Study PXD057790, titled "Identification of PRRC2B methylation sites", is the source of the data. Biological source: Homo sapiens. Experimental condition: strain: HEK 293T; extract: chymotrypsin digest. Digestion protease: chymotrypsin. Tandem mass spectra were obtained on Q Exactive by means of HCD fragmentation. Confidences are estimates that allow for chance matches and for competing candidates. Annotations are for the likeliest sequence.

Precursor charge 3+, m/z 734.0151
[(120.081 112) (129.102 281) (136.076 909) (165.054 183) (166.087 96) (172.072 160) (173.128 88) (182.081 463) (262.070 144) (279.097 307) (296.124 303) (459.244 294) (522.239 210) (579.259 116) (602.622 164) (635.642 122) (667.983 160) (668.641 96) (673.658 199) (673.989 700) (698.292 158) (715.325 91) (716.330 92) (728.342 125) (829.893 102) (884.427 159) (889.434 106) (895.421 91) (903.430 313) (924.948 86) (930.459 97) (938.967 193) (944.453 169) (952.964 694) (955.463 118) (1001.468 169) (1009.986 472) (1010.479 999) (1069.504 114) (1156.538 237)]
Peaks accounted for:
182.081  y1
296.124  y2
884.427  y7
955.463  y8
1069.504  y9
1156.538  y10
172.072  b2
829.893  b16(2+)
903.430  b17(2+)
952.964  b18(2+)
1009.986  b19(2+)
279.097  y2-NH3
944.453  b18-NH3(2+)
1001.468  b19-NH3(2+)
728.342  p-NH3(3+)
120.081  Imm-F
136.076  Imm-Y
1010.479  b19(2+) isotope
Leading candidate: GNSTNKKDAQSNAARDFVNY
How sure: 90%
Formula: C91H142N30O34 | Monoisotopic mass: 2199.0305 Da | Explained intensity: 61% | Backbone bonds with an ion: 9 of 19 | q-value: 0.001 | Organism: Homo sapiens | Observed mass: 2199.023 Da | Residues whose order the peaks leave open: G1-N2, S3-Q10, A14-D16